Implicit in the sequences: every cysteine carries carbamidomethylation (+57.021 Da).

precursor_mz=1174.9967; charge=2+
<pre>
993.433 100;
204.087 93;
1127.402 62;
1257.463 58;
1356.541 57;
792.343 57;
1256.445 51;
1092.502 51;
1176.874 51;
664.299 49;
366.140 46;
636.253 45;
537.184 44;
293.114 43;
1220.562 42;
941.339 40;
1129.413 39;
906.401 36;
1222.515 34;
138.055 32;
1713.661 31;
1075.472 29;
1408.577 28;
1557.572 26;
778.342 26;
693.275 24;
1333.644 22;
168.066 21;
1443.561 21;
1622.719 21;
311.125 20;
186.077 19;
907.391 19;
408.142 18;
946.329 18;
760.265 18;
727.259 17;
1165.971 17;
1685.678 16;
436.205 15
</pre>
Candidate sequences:
- DEGDYFCELQVSGANPMSSN[Deamidated]K, probability 85%
PTMs: deamidation on N20 | Elemental formula: C97H145N25O39S2 | Calculated monoisotopic mass: 2347.9573 Da | Error: +9.2 ppm | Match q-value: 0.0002 | Organism: Mus musculus | Observed mass: 2347.979 Da
Peak annotations:
<pre>
993.433 100 (y10);
204.087 93 (unknown);
1127.402 62 (unknown);
1257.463 58 (unknown);
1356.541 57 (b11);
792.343 57 (unknown);
1256.445 51 (unknown);
1092.502 51 (y11);
1176.874 51 (unknown);
664.299 49 (y6);
366.140 46 (unknown);
636.253 45 (unknown);
537.184 44 (unknown);
293.114 43 (unknown);
1220.562 42 (y12);
941.339 40 (unknown);
1129.413 39 (b9);
906.401 36 (y9);
1222.515 34 (unknown);
138.055 32 (unknown);
1713.661 31 (unknown);
1075.472 29 (y11-NH3);
1408.577 28 (unknown);
1557.572 26 (unknown);
778.342 26 (y7);
693.275 24 (unknown);
1333.644 22 (y13);
168.066 21 (unknown);
1443.561 21 (unknown);
1622.719 21 (y15);
311.125 20 (unknown);
186.077 19 (unknown);
907.391 19 (unknown);
408.142 18 (unknown);
946.329 18 (unknown);
760.265 18 (unknown);
727.259 17 (b6);
1165.971 17 (unknown);
1685.678 16 (b15);
436.205 15 (y4)
</pre>

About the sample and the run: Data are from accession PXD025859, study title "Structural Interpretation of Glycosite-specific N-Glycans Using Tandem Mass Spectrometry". Experimental condition: organism: Mus musculus; material: brain; treatment: sialidase. The digest was prepared with trypsin. MS2 spectra: HCD, acquired on Orbitrap Fusion Lumos.